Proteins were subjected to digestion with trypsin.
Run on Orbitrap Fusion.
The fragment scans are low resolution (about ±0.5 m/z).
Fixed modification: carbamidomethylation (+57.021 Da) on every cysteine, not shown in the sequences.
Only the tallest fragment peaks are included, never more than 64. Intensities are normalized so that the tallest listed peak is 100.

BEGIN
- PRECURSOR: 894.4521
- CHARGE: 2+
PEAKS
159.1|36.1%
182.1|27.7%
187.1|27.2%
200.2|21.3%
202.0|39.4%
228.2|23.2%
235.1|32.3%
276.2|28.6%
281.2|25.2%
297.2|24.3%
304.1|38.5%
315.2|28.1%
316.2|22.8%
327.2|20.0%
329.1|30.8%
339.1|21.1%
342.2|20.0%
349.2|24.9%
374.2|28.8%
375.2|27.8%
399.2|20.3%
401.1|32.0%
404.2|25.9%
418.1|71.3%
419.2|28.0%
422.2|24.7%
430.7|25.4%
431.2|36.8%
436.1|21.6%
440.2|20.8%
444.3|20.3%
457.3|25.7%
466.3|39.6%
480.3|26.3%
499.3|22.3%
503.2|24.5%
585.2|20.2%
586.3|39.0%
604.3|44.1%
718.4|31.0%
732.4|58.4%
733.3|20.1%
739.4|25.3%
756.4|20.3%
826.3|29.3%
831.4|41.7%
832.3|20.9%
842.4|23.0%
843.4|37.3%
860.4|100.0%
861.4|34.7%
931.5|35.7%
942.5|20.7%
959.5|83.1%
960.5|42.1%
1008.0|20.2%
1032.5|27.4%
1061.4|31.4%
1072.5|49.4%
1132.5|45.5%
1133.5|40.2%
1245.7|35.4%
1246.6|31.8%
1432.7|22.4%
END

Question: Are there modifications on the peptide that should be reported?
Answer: No, none.

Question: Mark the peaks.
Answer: y1 182.1 | y2 281.2 | b3 329.1 | b7²⁺ 430.7 | b4-NH3 440.2 | b4 457.3 | b8²⁺ 480.3 | b5-H2O 586.3 | b5 604.3 | b6 732.4 | b6 isotope 733.3 | b7-H2O 842.4 | b7-NH3 843.4 | b7 860.4 | b7 isotope 861.4 | b8-NH3 942.5 | b8 959.5 | b8 isotope 960.5 | b9 1072.5

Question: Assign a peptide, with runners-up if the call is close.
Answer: VNDKFQQVINSFSVY (prob. 0.99)

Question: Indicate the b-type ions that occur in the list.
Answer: b3, b4, b5, b6, b7, b8 and b9.

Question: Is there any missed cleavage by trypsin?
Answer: 1 altogether: after K4.

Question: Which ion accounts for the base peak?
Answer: m/z 860.4 represents b7, namely the first 7 residues (VNDKFQQ), charge 1+.

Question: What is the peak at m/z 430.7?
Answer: The peak at m/z 430.7 belongs to b7²⁺, i.e. the first 7 residues (VNDKFQQ), charge 2+.